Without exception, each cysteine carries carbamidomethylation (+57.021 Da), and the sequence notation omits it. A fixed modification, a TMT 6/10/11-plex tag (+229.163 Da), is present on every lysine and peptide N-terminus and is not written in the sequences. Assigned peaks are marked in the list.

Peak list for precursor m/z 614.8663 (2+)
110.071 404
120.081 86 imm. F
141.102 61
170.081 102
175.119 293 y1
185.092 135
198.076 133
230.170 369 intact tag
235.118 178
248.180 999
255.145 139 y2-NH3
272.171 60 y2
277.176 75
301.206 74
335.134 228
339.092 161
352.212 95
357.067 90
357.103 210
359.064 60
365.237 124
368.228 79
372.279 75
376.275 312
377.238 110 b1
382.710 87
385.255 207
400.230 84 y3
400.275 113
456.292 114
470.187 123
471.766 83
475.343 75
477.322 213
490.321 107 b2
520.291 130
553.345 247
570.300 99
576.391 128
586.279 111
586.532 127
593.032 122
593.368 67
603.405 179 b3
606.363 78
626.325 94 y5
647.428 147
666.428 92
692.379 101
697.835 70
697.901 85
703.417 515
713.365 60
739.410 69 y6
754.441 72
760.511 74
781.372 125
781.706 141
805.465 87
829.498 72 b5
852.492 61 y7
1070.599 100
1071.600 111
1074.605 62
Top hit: FILPEQPR
Confidence in the match: 0.99
Also possible: none
PTMs: only the fixed ones
Elemental formula: C55[13C]4H94N13[15N]O14
Share of listed intensity explained: 19%
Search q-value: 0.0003

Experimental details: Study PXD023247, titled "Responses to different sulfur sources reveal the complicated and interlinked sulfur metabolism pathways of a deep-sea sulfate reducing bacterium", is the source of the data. Species: Oceanidesulfovibrio marinus. A sulfate-reducing bacterium isolated from deep-sea cold seep sediment was grown in sulfate-reducing medium with different added sulfur sources (sulfate, thiosulfate, sulfite, sulfide) or incubated in situ at a cold seep versus the laboratory, and its proteome was compared by TMT-labelled quantitative proteomics. The runs are high-pH reverse-phase fractions of a pooled TMT-labelled peptide mixture. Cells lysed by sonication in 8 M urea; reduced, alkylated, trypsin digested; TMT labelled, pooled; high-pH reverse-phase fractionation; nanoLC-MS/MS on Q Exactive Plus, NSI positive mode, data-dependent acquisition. Sample details: run type: fraction series; strain: CS1; material: cells. Protease for the digest: trypsin. The spectra come from Q Exactive Plus, and fragmentation was by HCD.